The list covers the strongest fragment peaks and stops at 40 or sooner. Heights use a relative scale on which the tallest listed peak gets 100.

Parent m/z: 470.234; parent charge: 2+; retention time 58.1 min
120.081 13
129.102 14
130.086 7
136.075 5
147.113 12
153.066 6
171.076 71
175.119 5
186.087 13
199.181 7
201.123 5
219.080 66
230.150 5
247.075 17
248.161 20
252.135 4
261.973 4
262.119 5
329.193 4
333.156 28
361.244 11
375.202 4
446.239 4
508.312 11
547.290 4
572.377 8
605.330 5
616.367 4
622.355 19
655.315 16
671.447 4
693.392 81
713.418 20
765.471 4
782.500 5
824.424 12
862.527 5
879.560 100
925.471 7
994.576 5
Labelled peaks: y1 = 147.11, y2 = 248.16, y3 = 361.24, y4 = 508.31, y5 = 622.36, y6 = 693.39, b2 = 247.08, y1-H2O = 129.10, y1-NH3 = 130.09, y2-H2O = 230.15, y5-NH3 = 605.33, a2 = 219.08, int(AN) = 186.09, int(NF) = 262.12, int(ANF) = 333.16, int(NFL) = 375.20, int(ANFL) = 446.24, Imm-F = 120.08
Hits:
1. DMANFLTK [0.99]
Modified residues: none
Molecular formula: C41H66N10O13S
Monoisotopic mass: 938.4532 Da
Matched intensity: 53%
Backbone bonds with an ion: 6 of 7
Observed mass: 938.453 Da
Order not shown by the fragments: D1-M2

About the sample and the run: Digestion was done with trypsin. For these measurements the instrument was Orbitrap Exploris 480.